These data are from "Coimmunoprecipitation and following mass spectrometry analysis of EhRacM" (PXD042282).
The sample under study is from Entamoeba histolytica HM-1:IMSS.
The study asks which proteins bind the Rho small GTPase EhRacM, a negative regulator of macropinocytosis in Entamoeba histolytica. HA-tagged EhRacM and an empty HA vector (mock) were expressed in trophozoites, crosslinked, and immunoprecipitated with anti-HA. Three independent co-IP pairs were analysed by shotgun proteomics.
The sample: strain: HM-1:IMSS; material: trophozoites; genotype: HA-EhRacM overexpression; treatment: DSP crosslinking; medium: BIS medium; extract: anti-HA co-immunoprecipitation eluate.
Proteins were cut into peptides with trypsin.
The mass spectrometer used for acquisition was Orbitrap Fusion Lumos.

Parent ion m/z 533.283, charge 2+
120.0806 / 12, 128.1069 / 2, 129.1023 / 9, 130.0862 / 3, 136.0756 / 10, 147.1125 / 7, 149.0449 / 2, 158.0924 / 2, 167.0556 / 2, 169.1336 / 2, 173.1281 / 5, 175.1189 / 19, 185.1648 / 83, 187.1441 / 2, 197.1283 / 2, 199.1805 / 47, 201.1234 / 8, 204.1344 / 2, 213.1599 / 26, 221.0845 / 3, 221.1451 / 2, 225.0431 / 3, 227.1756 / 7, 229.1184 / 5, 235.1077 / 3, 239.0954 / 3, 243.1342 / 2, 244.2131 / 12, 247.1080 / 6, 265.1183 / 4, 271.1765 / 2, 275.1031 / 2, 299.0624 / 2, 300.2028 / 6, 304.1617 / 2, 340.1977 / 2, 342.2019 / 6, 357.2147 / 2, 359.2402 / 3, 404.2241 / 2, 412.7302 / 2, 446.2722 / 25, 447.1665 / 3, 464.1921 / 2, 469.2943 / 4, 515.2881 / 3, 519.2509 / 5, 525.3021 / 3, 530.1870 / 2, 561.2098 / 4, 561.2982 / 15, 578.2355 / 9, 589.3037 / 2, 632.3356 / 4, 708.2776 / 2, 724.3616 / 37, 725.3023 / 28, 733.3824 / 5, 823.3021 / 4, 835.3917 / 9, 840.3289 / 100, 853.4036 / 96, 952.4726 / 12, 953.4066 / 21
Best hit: LVEYDSALR, probability 99%
Chemical formula: C47H76N12O16; Share of listed intensity explained: 50%; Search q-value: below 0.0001; Protein: Pep3/Vps18 beta-propeller domain-containing protein (EHI_040650, C4M5P4); Location: 948-956; Species: Entamoeba histolytica; Neutral mass: 1064.551 Da; Residues the ladder does not order: A7-L8
Peak assignments: 136.08 is imm. Y | 158.09 is y1-NH3+ | 175.12 is y1+ | 185.16 is a2+ | 201.12 is VE-CO internal | 213.16 is b2+ | 229.12 is VE internal | 271.18 is y2-NH3+ | 342.20 is b3+ | 359.24 is y3+ | 446.27 is y4+ | 561.30 is y5+ | 724.36 is y6+ | 835.39 is y7-H2O+ | 853.40 is y7+ | 952.47 is y8+
Likely co-fragmented peptide: IIDFNC[Carbamidomethyl]ER, charge 2, m/z 533.75; its peaks: 227.18 is b2+ | 304.16 is y2+ | 464.19 is y3+ | 578.24 is y4+ | 725.30 is y5+ | 840.33 is y6+